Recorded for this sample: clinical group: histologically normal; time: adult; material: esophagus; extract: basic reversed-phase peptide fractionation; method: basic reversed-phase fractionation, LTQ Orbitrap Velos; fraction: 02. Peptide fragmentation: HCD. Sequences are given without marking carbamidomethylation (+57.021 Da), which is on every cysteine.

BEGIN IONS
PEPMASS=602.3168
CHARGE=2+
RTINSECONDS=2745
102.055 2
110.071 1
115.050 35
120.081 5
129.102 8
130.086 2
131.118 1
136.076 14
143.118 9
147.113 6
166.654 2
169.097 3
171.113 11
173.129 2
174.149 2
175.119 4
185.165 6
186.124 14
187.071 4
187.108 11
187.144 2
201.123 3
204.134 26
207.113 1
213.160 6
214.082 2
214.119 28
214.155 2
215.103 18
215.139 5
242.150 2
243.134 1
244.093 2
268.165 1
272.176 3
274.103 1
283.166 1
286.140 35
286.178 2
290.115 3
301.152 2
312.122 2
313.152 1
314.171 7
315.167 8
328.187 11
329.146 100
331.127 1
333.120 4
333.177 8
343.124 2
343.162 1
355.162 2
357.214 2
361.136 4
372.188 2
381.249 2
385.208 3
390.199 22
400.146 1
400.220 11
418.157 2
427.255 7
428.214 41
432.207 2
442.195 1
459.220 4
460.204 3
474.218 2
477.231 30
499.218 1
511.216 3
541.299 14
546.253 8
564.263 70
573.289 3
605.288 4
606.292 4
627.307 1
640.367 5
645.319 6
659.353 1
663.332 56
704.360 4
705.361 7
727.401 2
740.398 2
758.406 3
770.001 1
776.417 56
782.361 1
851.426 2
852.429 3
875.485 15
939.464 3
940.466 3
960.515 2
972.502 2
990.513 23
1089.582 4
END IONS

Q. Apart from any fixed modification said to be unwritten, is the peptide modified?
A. Yes, modified as follows: carbamylation on the N-terminus.

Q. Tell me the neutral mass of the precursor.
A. M = (m/z − 1.00728) × 2 = 1202.619 Da.

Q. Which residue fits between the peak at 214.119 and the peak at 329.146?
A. The gap amounts to 115.027; the matching residue is aspartate (D) at residue mass 115.027.

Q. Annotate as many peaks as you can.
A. 102.06 Imm-E, 115.05 b1, 129.10 y1-18, 130.09 y1-17, 147.11 y1, 185.17 int(VL-28), 186.12 a2, 187.07 int(GE), 187.11 y2-17, 204.13 y2, 213.16 int(VL), 214.12 b2, 215.10 int(VD), 244.09 int(GEG), 274.10 int(SGE), 301.15 a3, 314.17 int(VDV), 315.17 y3-18, 328.19 int(DVL), 329.15 b3, 331.13 int(SGEG), 333.18 y3, 361.14 int(SSGE), 372.19 y4-18, 390.20 y4, 400.22 a4, 427.26 int(VDVL), 428.21 b4, 459.22 y5-18, 460.20 y5-17, 477.23 y5, 541.30 b5, 546.25 y6-18, 564.26 y6, 640.37 b6, 645.32 y7-18, 663.33 y7, 727.40 b7, 758.41 y8-18, 776.42 y8, 875.49 y9, 972.50 y10-18, 990.51 y10, 1089.58 y11

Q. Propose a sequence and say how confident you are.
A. [Carbamyl]-AVDVLVSSGEGK
Certainty: 99%
Other candidates: none found

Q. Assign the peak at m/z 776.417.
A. mz=776.417; ion=y8; description=the last 8 residues (LVSSGEGK), charge 1+